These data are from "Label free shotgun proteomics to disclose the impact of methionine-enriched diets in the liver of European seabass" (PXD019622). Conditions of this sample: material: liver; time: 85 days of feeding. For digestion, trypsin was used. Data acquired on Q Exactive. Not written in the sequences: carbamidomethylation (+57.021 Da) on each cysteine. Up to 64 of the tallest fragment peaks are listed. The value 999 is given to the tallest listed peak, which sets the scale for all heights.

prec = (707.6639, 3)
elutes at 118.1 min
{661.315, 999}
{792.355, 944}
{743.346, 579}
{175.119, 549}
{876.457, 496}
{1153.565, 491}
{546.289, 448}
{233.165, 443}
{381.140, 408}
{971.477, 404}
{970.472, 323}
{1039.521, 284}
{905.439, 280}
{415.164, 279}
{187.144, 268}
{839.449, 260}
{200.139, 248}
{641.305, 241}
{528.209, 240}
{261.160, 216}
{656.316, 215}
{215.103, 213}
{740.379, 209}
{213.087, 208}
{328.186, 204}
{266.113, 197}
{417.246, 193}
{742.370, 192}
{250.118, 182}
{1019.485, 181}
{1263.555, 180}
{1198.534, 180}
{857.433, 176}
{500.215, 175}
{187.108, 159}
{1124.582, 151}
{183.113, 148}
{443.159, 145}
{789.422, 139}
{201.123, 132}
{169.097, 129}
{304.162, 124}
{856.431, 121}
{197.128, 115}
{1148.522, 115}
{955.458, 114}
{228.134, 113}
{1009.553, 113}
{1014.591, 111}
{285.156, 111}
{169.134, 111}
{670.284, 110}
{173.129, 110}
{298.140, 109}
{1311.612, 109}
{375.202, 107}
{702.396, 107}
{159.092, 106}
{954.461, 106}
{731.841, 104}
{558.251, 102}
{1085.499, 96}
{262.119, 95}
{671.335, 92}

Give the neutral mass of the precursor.
M = (m/z − 1.00728) × 3 = 2119.970 Da.

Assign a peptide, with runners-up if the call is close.
EGPDFLAKDENLMDELER (very high, 99%)

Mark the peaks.
175.119 y1; 200.139 internal AK; 213.087 internal PD; 228.134 internal NL; 266.113 b3-H2O; 304.162 y2; 381.140 b4-H2O; 417.246 y3; 528.209 b5-H2O; 546.289 y4; 656.316 b12-H2O++; 661.315 y5; 731.841 y12++; 792.355 y6; 905.439 y7; 955.458 b9-H2O; 1019.485 y8; 1148.522 y9; 1198.534 b11-H2O; 1263.555 y10; 1311.612 b12-H2O
Likely co-fragmented peptide: LFNYSSWEVLR (2+, m/z 707.36): 261.160 b2; 375.202 b3; 702.396 y5; 789.422 y6; 876.457 y7; 1039.521 y8; 1153.565 y9